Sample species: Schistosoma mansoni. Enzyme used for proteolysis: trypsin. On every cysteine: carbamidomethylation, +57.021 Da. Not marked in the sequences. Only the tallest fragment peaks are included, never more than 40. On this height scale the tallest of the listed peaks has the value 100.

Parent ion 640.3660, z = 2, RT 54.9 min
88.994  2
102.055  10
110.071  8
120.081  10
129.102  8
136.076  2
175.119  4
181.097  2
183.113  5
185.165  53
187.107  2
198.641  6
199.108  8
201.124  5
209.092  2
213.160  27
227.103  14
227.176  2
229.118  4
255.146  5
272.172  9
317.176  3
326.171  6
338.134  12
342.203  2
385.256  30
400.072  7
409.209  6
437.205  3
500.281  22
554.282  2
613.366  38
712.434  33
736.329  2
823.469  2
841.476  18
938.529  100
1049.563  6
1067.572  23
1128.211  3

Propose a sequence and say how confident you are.
LVEPEVIDLPR
Probability: 0.99

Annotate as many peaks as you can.
- 938.529: y8
- 185.165: a2
- 613.366: y5
- 712.434: y6
- 385.256: y3
- 213.160: b2
- 1067.572: y9
- 500.281: y4
- 841.476: y7
- 227.103: int EP
- 102.055: imm. E
- 272.172: y2
- 199.108: int EP-CO
- 1049.563: y9-H2O
- 326.171: int VEP
- 201.124: int VE-CO
- 255.146: y2-NH3
- 229.118: int VE
- 175.119: y1
- 823.469: y7-H2O
- 554.282: int PEVID
- 209.092: int EP-H2O
- 342.203: b3